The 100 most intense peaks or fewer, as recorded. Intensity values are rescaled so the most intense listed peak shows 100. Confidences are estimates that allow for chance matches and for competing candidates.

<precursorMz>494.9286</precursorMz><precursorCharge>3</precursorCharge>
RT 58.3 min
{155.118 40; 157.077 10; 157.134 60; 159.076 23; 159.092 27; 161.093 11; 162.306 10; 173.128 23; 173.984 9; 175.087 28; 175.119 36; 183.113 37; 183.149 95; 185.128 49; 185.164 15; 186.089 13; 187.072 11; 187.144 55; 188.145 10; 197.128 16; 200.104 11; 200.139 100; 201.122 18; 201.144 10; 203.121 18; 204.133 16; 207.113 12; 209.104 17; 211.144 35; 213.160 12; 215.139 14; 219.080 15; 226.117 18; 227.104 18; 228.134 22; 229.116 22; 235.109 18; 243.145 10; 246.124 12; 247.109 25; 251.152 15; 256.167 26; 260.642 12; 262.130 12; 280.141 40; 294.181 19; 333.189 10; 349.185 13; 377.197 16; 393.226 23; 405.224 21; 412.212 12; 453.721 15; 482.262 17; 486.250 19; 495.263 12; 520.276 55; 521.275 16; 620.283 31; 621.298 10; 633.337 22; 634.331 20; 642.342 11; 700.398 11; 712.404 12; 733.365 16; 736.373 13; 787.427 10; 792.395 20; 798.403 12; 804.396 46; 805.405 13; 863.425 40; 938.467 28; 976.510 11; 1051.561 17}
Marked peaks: 294.18 = y2 +FK | 520.28 = y4 +PE | 260.64 = y4(2+) | 792.40 = y7 +SAN | 863.43 = y8 +A | 976.51 = y9 +L | 228.13 = b2 +NI | 200.14 = a2 | 201.14 = a2 isotope | 521.28 = y4 isotope
Proposed sequence: NIAAHLASANPEFK [very high]
Mods: none | Molecular formula: C66H103N19O20 | Monoisotopic mass: 1481.7627 Da | Explained intensity: 18% | Protein match: ATP synthase gamma chain (atpG, Q1LHK9) | Organism: Cupriavidus metallidurans | Residues whose order the peaks leave open: N1-I2, A3-H5, S8-N10, P11-E12, F13-K14

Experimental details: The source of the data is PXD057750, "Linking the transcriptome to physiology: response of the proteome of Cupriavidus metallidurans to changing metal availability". The sample was sourced from Cupriavidus metallidurans CH34. Sample conditions: medium: Tris-buffered mineral salt medium with sodium gluconate. The enzyme used for digestion was trypsin. Spectra from Orbitrap Exploris 480, fragmentation method HCD.